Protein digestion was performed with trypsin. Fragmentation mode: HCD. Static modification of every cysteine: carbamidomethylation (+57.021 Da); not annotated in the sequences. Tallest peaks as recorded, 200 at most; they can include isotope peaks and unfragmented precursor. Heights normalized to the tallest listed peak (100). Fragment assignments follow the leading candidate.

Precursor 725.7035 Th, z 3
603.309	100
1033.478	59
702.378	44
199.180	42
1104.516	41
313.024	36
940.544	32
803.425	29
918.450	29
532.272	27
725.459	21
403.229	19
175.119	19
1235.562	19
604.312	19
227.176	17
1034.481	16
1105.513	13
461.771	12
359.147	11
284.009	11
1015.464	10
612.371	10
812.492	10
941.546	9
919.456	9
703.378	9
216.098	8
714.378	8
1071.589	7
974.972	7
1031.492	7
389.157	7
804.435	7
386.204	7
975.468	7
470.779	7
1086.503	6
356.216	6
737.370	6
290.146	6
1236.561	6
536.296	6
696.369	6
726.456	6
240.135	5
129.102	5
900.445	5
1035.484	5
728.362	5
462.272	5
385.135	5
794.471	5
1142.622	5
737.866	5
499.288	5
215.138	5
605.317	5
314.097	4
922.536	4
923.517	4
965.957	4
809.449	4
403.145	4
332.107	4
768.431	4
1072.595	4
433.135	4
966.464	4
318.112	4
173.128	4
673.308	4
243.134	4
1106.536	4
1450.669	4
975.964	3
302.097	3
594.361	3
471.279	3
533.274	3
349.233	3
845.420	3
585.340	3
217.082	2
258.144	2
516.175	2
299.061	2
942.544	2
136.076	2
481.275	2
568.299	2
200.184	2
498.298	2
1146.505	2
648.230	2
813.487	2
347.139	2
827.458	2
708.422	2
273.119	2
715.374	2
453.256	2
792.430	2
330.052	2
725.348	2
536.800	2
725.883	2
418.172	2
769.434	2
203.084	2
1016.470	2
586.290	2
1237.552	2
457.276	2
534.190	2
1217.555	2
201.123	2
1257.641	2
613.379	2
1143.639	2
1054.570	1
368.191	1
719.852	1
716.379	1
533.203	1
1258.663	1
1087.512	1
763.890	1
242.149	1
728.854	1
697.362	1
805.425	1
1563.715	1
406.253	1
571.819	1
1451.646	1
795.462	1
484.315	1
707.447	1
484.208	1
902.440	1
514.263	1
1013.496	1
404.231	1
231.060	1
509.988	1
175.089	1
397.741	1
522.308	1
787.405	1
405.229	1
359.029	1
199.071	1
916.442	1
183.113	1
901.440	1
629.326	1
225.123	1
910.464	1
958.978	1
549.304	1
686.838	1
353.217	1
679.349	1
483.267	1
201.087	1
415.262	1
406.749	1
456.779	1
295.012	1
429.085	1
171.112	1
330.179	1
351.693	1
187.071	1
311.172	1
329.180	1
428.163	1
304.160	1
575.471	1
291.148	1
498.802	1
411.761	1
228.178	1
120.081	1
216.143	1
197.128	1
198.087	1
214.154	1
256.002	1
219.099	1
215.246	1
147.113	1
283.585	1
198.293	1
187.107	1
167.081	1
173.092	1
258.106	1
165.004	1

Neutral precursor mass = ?
2174.089 Da, calculated as (m/z − 1.00728) × 3.

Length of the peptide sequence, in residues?
The peptide is 19 residues long.

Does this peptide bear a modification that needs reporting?
No reportable modification.

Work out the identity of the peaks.
603.309 y5, 1033.478 y9, 702.378 y6, 199.180 a2, 1104.516 y10, 940.544 b8, 803.425 y7, 918.450 y8, 532.272 y4, 403.229 y3, 175.119 y1, 1235.562 y11, 604.312 y5+i, 227.176 b2, 1034.481 y9+i, 1105.513 y10+i, 461.771 b8-H2O^2, 1015.464 y9-H2O, 612.371 b5, 812.492 b7, 941.546 b8+i, 919.456 y8+i, 703.378 y6+i, 216.098 internal SQ, 1071.589 b9, 974.972 y17^2, 804.435 y7+i, 386.204 y3-NH3, 975.468 y17^2+i, 470.779 b8^2, 1086.503 y10-H2O, 356.216 b3, 737.370 b13^2, 290.146 y2, 1236.561 y11+i, 536.296 b9^2, 240.135 internal EK-H2O, 900.445 y8-H2O, 1035.484 y9+2i, 728.362 b13-H2O^2, 462.272 b8-H2O^2+i, 794.471 b7-H2O, 1142.622 b10, 737.866 b13^2+i, 499.288 internal IEKQ, 215.138 internal IE-CO, 605.317 y5+2i, 314.097 internal DDT-H2O, 922.536 b8-H2O, 923.517 b8-NH3, 965.957 y17-H2O^2, 403.145 internal ADDT, 332.107 internal DDT, 1072.595 b9+i, 433.135 internal MADD, 966.464 y17-H2O^2+i, 318.112 internal MAD, 173.128 internal IS-CO, 673.308 y12-H2O^2, 243.134 internal IE, 975.964 y17^2+2i, 302.097 internal ADD, 594.361 b5-H2O, 471.279 b8^2+i, 533.274 y4+i, 217.082 internal DT, 258.144 internal EK, 942.544 b8+2i, 200.184 a2+i, 347.139 internal SQM, 708.422 b6-NH3, 273.119 y2-NH3, 536.800 b9^2+i, 418.172 internal SQMA, 203.084 internal MA, 1016.470 y9-H2O+i, 457.276 internal KQIS, 1217.555 y11-H2O, 201.123 internal IS, 1257.641 b11, 613.379 b5+i, 1054.570 b9-NH3, 1087.512 y10-H2O+i, 242.149 internal QI, 728.854 b13-NH3^2, 1563.715 y14, 571.819 b10^2, 795.462 b7-NH3, 484.315 b4, 707.447 b6-H2O, 902.440 y8-H2O+2i, 514.263 y4-H2O, 404.231 y3+i, 231.060 internal DD, 175.089 internal MA-CO, 397.741 b7-H2O^2, 199.071 internal DT-H2O, 183.113 internal IS-H2O, 901.440 y8-H2O+i, 629.326 b11^2, 225.123 internal IE-H2O, 686.838 b12^2, 201.087 internal AE, 406.749 b7^2, 171.112 internal VA, 351.693 y6^2, 187.071 internal AD, 311.172 internal QIS-H2O, 329.180 internal QIS, 291.148 y2+i, 228.178 b2+i, 216.143 internal IE-CO+i, 198.087 internal SQ-H2O, 214.154 internal QI-CO, 173.092 internal AE-CO

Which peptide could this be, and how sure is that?
LIEKQISQMADDTVAELDR (almost certain, 99%)

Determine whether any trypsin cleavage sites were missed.
1: after K4.

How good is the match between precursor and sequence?
The calculated value is m/z 725.7036, and the resulting error is -0.1 ppm.

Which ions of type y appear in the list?
y1, y2, y3, y4, y5, y6, y7, y8, y9, y10, y11, y14 and y17.